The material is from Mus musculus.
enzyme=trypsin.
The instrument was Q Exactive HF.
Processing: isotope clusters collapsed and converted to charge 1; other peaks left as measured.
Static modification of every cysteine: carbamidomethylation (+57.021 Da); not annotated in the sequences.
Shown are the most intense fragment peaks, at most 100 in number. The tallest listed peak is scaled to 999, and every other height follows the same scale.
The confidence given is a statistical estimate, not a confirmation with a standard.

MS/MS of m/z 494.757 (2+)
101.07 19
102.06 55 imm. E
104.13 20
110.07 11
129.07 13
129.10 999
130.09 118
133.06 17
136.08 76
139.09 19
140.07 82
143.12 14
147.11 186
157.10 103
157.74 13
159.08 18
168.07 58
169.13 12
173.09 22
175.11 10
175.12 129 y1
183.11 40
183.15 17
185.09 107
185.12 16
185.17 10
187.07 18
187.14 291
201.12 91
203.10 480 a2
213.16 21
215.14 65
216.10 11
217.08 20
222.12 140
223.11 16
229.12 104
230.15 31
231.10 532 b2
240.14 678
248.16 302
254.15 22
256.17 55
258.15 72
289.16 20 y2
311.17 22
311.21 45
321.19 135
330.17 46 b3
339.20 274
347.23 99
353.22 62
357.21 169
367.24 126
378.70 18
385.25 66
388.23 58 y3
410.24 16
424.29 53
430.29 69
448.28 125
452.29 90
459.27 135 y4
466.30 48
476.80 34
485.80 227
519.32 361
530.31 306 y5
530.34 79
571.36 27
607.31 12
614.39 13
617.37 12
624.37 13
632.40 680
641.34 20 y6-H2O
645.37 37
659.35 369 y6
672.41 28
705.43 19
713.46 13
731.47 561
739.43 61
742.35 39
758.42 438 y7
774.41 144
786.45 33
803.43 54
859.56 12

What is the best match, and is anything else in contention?
1. TEVEAAVNR 99%

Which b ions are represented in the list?
b2 and b3.

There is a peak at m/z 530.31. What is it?
m/z: 530.31 | Ion: y5 | Description: the last 5 residues (AAVNR), charge 1+